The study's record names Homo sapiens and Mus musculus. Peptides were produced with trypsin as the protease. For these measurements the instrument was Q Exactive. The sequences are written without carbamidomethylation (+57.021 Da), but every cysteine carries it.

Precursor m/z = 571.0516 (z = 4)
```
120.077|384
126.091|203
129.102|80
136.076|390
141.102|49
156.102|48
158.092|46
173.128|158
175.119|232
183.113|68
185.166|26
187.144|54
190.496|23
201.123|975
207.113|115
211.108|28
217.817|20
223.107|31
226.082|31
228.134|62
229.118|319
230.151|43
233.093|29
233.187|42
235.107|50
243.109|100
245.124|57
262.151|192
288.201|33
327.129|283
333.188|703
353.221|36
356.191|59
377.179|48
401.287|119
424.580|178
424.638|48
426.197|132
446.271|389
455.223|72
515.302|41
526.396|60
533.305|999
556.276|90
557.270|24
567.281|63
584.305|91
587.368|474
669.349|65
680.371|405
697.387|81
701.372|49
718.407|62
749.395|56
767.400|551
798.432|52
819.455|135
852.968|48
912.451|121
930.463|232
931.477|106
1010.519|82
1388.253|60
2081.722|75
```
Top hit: DILNQITKPNDVYSFSLASR - very high, 99%
Calculated monoisotopic mass: 2280.1750 Da
Precursor error: +1.0 ppm
Backbone bonds with an ion: 12 of 19
From protein: Ovalbumin (SERPINB14, P01012)
Position in protein: 86-105
Species: Gallus gallus
Order not shown by the fragments: D1-I2, L3-Q5, K8-V12
Fragment assignments:
- 175.119: y1 +R
- 262.151: y2 +S
- 333.188: y3 +A
- 446.271: y4 +L
- 533.305: y5 +S
- 680.371: y6 +F
- 767.400: y7 +S
- 930.463: y8 +Y
- 229.118: b2 +DI
- 584.305: b5 +LNQ
- 697.387: b6 +I
- 798.432: b7 +T
- 1010.519: b18^2+
- 158.092: y1-NH3
- 245.124: y2-NH3
- 749.395: y7-H2O
- 912.451: y8-H2O
- 211.108: b2-H2O
- 567.281: b5-NH3
- 201.123: a2
- 207.113: int(SF-CO)
- 228.134: int(LN)
- 230.151: int(TK)
- 235.107: int(SF)
- 243.109: int(NQ)
- 327.129: int(PND)
- 356.191: int(LNQ)
- 426.197: int(PNDV)
- 455.223: int(KPND)
- 136.076: Y immonium